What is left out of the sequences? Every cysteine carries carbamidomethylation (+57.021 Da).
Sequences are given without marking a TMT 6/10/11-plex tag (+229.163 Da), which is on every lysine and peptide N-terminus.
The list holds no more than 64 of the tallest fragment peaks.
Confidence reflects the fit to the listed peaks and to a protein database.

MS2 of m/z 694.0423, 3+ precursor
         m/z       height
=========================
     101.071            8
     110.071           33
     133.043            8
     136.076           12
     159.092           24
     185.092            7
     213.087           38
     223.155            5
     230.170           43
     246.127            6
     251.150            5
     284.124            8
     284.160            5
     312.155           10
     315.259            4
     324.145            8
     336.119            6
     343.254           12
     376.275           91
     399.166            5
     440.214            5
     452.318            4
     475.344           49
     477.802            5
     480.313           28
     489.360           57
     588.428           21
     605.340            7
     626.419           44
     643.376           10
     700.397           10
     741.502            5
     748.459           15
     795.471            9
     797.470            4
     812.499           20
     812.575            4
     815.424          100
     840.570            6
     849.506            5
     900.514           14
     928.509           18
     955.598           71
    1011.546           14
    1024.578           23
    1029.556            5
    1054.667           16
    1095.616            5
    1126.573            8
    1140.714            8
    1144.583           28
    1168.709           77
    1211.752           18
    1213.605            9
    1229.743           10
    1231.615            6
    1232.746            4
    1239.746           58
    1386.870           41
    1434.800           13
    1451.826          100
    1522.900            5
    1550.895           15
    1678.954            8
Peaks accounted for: 815.424 -> b5; 376.275 -> y1; 475.344 -> y2; 230.170 -> intact tag; 110.071 -> H immonium; 480.313 -> b2; 1144.583 -> b8; 588.428 -> y3; 928.509 -> b6; 748.459 -> y4; 1011.546 -> b7-18; 900.514 -> a6; 136.076 -> Y immonium; 343.254 -> b1; 700.397 -> b4; 643.376 -> b3; 1213.605 -> b9-18; 1126.573 -> b8-18; 133.043 -> C(cam) immonium; 336.119 -> internal-YGD; 1231.615 -> b9; 849.506 -> y5; 1029.556 -> b7; 315.259 -> a1; 452.318 -> a2
Best candidate: LHYGDLTDSTCLVK
Assignment confidence: 99%
Calculated mass: 2079.1076 Da
Error: -1.2 ppm
Intensity explained: 42%
Bonds covered: 13 of 13
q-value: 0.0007
Residues the ladder does not order: none

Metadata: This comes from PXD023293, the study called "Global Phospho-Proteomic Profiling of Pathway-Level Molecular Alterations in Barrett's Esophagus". The material is from Homo sapiens. Sample conditions: material: esophageal biopsy; multiplexed: Barrett's esophagus, paired adjacent normal and non-Barrett's control biopsies. Protease used: trypsin. Spectrometer: Q Exactive HF-X. Where isotope peaks gave a fragment's charge, it was converted to its singly charged m/z.